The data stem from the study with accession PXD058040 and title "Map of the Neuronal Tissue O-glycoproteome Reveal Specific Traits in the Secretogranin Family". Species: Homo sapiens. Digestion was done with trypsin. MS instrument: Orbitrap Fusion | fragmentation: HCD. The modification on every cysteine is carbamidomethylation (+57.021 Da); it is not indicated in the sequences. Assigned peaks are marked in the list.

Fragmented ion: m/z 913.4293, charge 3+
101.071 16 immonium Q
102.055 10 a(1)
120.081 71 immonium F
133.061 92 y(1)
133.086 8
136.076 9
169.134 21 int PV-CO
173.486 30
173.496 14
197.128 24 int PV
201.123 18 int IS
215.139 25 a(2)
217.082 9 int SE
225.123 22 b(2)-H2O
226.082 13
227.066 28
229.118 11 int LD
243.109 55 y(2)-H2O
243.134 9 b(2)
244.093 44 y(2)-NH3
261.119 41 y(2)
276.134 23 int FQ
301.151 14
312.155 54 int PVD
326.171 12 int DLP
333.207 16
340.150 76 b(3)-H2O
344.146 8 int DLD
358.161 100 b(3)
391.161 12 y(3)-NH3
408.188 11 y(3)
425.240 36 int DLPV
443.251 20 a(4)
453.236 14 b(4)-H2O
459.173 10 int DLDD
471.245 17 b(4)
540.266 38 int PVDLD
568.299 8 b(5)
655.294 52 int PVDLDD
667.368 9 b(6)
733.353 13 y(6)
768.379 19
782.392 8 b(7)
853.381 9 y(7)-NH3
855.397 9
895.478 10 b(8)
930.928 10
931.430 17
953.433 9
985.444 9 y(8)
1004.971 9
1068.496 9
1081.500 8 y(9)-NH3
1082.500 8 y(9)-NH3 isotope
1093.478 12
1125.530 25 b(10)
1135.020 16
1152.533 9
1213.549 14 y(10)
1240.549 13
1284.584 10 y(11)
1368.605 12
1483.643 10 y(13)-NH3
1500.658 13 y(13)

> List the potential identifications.
1. ELDLPVDLDDISEADLDHPDLFQN (confidence 99%)

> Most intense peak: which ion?
The ion at m/z 358.161 is b(3), corresponding to the first 3 residues (ELD), charge 1+.

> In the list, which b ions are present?
b2, b3, b4, b5, b6, b7, b8 and b10.